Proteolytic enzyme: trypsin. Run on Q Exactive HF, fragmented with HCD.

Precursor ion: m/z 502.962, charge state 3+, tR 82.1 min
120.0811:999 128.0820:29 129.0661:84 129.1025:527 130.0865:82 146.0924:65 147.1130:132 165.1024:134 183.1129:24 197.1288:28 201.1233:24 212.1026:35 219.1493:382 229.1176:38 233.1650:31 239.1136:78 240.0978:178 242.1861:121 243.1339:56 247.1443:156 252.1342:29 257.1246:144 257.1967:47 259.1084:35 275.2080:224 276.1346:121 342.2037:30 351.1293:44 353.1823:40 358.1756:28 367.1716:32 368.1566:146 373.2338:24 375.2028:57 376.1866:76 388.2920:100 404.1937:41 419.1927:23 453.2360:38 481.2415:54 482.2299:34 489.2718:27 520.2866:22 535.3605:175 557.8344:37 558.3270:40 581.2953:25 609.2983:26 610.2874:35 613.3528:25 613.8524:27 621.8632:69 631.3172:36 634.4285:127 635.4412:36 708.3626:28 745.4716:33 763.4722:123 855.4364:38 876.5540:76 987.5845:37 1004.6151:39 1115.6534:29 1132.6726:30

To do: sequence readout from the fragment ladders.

Precursor record: m/z 502.962 | charge 3+ | neutral mass 1505.864 Da.

In the y series, reading runs from the C-terminus and begins at water plus a proton (19.018):
y1 147.1130: +128.0952 = K
y2 275.2080: +128.0950 = K
y3 388.2920: +113.0840 = L/I
y4 535.3605: +147.0685 = F
y5 634.4285: +99.0680 = V
y6 763.4722: +129.0437 = E
y7 876.5540: +113.0818 = L/I
y8 1004.6151: +128.0611 = Q
y9 1132.6726: +128.0575 = Q
The gap from the last y ion to the whole peptide (MH+) is 374.20, which corresponds to a gap (residues unknown)

The b series is read from the N-terminus and starts from a proton (1.007):
b2 247.1443: +246.1370 = a gap consistent with F + V
b3 375.2028: +128.0585 = Q
b5 631.3172: +256.1144 = tentatively Q + Q

Sequence with mass gaps: [246.1370 Da]QQQLEVFLKK. Read L as L or I.

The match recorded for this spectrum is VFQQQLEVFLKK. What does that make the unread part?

VF accounts for the 246.1370 gap (calc. 246.137).
Total: 1505.861 Da calculated, 1505.864 Da from the precursor.

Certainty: firm
Peak identities: 120.0811 -> Imm-F; 129.1025 -> y1-H2O; 130.0865 -> y1-NH3; 147.1130 -> y1; 201.1233 -> EV-CO internal; 219.1493 -> a2; 229.1176 -> EV internal; 242.1861 -> LK internal; 243.1339 -> LE internal; 247.1443 -> b2; 257.1246 -> QQ internal; 257.1967 -> y2-H2O; 275.2080 -> y2; 276.1346 -> FQ internal; 342.2037 -> LEV internal; 358.1756 -> b3-NH3; 373.2338 -> y6-H2O(2+); 375.2028 -> b3; 376.1866 -> EVF internal; 388.2920 -> y3; 404.1937 -> FQQ internal; 489.2718 -> LEVF internal; 535.3605 -> y4; 557.8344 -> y9-H2O(2+); 558.3270 -> y9-NH3(2+); 621.8632 -> y10-H2O(2+); 631.3172 -> b5; 634.4285 -> y5; 763.4722 -> y6; 855.4364 -> b7-H2O; 876.5540 -> y7; 987.5845 -> y8-NH3; 1004.6151 -> y8; 1115.6534 -> y9-NH3; 1132.6726 -> y9